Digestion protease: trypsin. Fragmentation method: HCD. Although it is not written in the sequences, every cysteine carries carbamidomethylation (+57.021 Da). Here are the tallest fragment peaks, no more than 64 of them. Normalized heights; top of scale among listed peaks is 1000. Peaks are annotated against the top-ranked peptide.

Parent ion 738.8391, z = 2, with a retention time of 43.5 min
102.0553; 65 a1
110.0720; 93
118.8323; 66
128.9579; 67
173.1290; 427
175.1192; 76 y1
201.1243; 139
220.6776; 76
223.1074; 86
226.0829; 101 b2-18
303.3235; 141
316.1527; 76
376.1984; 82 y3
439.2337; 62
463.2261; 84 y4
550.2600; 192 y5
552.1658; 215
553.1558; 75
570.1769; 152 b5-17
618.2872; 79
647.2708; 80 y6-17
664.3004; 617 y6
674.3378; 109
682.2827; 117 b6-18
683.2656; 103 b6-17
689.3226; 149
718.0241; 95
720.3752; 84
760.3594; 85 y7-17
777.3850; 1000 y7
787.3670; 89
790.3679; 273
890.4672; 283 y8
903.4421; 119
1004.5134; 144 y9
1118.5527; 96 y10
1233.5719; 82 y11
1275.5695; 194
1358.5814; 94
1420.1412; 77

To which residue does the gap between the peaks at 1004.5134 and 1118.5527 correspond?
Observed 114.0393, residue mass 114.0429, matched to asparagine (N).

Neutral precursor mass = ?
Evaluating 2 × (m/z − 1.00728) gives 1475.664 Da.

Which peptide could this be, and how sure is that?
ENDNNIINSSSNR
ID confidence: near certain
Looks chimeric with: TVDEQITANENNK/2 at m/z 738.35, with 201.1243 -> b2; 316.1527 -> b3; 618.2872 -> y5; 689.3226 -> y6; 790.3679 -> y7